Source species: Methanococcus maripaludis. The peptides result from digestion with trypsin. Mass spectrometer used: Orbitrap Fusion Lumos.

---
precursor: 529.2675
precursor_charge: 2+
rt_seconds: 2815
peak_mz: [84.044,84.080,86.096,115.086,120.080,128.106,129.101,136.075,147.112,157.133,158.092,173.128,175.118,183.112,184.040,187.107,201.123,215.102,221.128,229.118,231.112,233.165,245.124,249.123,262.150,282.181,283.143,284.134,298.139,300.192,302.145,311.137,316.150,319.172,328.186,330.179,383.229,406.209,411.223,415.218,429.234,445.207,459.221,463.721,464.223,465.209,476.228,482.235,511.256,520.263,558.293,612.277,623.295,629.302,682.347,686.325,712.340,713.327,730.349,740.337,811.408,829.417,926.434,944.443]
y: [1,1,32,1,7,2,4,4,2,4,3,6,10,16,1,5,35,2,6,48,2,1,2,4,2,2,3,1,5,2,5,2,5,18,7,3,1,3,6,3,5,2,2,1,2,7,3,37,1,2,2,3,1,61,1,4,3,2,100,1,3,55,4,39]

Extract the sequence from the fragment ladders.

The neutral mass of the precursor (m/z 529.2675, 2+) is 1056.520 Da.

y-ion series, C-terminus onward, starting at 19.018 (water plus a proton):
y1 175.118: +156.100 = R
y2 262.150: +87.032 = S
y3 319.172: +57.022 = G
y4 482.235: +163.063 = Y
y5 629.302: +147.067 = F
y6 730.349: +101.047 = T
y7 829.417: +99.068 = V
y8 944.443: +115.026 = D
Beyond the last y ion, up to the whole peptide (MH+): 113.08 = L/I

The b-ion series, read from the N-terminus, with a start of 1.007 (one proton):
b2 229.118: +228.111 = a gap that could be D + L/I, or E + V, or M + P
b3 328.186: +99.068 = V
b4 429.234: +101.048 = T

The spectrum is assigned to LDVTFYGSR, calculated mass 1056.524 Da. The masses do not tell L from I, so that choice is not read from the ladders.

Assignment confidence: 0.99
Peak assignments:
L/I immonium	86.10
F immonium	120.08
Y immonium	136.08
y1-NH3	158.09
y1	175.12
internal-DV-CO	187.11
a2	201.12
internal-DV	215.10
internal-TF-CO	221.13
b2	229.12
internal-TF-H2O	231.11
y2-NH3	245.12
internal-TF	249.12
y2	262.15
internal-FY-CO	283.14
internal-DVT-H2O	298.14
a3	300.19
y3-NH3	302.15
internal-FY	311.14
internal-DVT	316.15
y3	319.17
b3	328.19
y7-H2O 2+	406.21
b4-H2O	411.22
b4	429.23
y8-H2O 2+	463.72
y4-H2O	464.22
y4-NH3	465.21
y4	482.24
internal-VTFY	511.26
precursor-H2O 2+	520.26
b5-H2O	558.29
y5-NH3	612.28
y5	629.30
y6-H2O	712.34
y6-NH3	713.33
y6	730.35
y7-H2O	811.41
y7	829.42
y8-H2O	926.43
y8	944.44